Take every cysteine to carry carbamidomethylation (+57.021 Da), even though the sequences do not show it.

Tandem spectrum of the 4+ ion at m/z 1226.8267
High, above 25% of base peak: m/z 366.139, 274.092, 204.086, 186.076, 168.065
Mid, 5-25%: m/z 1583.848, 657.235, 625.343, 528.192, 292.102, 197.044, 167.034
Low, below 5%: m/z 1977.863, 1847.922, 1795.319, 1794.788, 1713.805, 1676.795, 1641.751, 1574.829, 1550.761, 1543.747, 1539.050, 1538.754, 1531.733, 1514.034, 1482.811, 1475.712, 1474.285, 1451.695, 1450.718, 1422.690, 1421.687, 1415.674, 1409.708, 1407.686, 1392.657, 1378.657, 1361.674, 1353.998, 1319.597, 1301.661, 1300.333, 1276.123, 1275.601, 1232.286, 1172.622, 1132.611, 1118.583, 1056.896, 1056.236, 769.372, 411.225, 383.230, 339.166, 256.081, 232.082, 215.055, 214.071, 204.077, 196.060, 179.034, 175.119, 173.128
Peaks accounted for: none
Putative peptide: no reliable match

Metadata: Recorded for this sample: material: plasma. Peptides were produced with trypsin as the protease. Fragmented by HCD.